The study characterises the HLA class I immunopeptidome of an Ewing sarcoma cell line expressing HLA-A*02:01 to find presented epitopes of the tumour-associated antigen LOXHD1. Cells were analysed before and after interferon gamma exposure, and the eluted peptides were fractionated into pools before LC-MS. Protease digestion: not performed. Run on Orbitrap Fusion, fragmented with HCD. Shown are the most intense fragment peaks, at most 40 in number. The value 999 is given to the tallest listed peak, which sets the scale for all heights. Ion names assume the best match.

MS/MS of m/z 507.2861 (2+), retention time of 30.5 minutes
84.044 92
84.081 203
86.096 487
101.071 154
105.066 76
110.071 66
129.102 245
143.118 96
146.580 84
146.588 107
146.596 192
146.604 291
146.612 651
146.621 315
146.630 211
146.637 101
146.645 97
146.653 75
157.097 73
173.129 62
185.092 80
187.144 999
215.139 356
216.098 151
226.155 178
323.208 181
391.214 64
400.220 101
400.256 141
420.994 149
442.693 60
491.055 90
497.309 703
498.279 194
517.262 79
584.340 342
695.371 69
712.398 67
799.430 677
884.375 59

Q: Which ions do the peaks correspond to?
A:
mz,ion
84.044,immonium Q-NH3
84.081,immonium K-NH3
86.096,immonium L/I
101.071,immonium Q
157.097,y2-H2O
185.092,int(SP)
187.144,a2
215.139,b2
216.098,int(SQ)
226.155,int(PK)
323.208,int(PPK)
391.214,y8-H2O++
400.220,y8++
400.256,y4
497.309,y5
498.279,parent-H2O++
517.262,b5
584.340,y6
695.371,y7-NH3
712.398,y7
799.430,y8

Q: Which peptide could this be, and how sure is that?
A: TLSQSPPKGV, probability 99%

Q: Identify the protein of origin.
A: Poly(rC)-binding protein 2 (PCBP2, Q15366), residues 169 to 178.

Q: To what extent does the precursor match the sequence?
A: theoretical_mz=507.2849; error=+2.3 ppm.